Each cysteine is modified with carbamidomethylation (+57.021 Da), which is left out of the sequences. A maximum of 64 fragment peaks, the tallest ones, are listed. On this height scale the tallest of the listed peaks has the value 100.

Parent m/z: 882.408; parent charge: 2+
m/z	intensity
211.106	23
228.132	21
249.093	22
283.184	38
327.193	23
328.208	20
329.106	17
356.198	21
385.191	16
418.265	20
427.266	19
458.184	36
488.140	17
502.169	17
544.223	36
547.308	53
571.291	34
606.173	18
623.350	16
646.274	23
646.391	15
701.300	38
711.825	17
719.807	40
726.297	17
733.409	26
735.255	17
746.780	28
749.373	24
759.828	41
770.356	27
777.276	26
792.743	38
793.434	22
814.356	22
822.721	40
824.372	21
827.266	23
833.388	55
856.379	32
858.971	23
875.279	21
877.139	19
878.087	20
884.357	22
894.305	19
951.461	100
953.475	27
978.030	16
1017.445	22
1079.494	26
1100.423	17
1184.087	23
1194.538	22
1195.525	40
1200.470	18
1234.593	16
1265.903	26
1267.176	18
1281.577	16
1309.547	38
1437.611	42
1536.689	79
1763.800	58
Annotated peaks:
418.265  y4
547.308  y5
733.409  y7
1079.494  y10
1194.538  y11
1309.547  y12
1437.611  y13
1536.689  y14
228.132  b2
814.356  b7
646.274  y12-H2O++
759.828  y14-H2O++
824.372  y15-NH3++
211.106  b2-NH3
1100.423  b10-H2O
1200.470  b11-NH3
1763.800  p
458.184  internal VQDN[Deamidated]
Peptide: VQVQDN[Deamidated]EGCSVEATVK - 0.98
Calculated mass: 1762.8043 Da | Bond coverage: 9 of 15 | Neutral mass: 1762.801 Da | Residues whose order the peaks leave open: V1-Q2, G8-C9, S10-V11, A13-K16

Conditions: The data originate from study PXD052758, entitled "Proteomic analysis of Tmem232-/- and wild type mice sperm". Sample origin: Mus musculus. Experimental condition: material: sperm from caudal epididymis; time: 8 weeks old; multiplexed genotypes: Tmem232 knockout and wild type. Digestion: trypsin. Instrument for these spectra: timsTOF Pro. Multiply charged fragments may be listed at their singly charged m/z, since the data were charge-deconvoluted.